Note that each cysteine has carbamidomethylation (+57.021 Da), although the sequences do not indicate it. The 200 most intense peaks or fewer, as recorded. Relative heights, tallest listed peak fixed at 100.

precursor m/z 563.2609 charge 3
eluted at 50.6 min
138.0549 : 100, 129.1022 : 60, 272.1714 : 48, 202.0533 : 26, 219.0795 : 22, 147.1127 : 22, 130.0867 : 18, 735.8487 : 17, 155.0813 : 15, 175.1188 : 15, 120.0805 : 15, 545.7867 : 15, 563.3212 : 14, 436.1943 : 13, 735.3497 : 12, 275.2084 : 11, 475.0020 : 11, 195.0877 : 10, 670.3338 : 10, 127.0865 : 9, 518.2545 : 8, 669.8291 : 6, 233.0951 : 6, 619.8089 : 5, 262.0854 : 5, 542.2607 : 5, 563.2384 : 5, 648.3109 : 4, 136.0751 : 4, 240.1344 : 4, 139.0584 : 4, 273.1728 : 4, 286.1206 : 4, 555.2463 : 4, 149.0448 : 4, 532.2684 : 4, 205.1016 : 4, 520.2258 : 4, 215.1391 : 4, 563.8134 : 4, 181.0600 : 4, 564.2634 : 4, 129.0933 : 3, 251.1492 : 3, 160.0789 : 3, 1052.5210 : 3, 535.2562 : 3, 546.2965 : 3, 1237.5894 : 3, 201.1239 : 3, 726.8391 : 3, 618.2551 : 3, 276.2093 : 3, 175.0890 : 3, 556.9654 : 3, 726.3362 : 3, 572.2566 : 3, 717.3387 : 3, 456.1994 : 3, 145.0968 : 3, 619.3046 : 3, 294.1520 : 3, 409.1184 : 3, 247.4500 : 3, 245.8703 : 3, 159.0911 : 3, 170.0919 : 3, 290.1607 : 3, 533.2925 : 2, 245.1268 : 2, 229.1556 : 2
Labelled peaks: 147.11 -> y1, 275.21 -> y2, 533.29 -> y4, 1052.52 -> y8, 619.30 -> y10 2+, 669.83 -> y11 2+, 735.35 -> y12 2+, 219.08 -> b2, 129.10 -> y1-H2O, 130.09 -> y1-NH3, 518.25 -> y8-NH3 2+, 726.84 -> y12-NH3 2+, 155.08 -> b2-CH4SO, 286.12 -> b3-CH4SO, 120.08 -> F immonium, 276.21 -> y2 iso1, 735.85 -> y12 2+ iso1
Best candidate: AM[+15.9949]MTANFEKDEEKK (prob. 0.99)
Modified residues: oxidation on M2
Elemental formula: C70H114N18O26S2
Calculated monoisotopic mass: 1686.7593 Da
Share of listed intensity explained: 35%
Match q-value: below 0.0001
Protein match: Uncharacterized protein (TRIADDRAFT_64073, B3S2F6)
Location: 103-116
Measured neutral mass: 1686.761 Da
Order not fixed by the main ion series: A1-M2, A5-N6, F7-D10

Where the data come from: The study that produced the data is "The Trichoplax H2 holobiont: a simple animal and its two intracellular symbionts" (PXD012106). The sample originates from Trichoplax sp. H2. Sample details: material: whole animals. The protease here was trypsin. Which instrument and fragmentation? Q Exactive and HCD.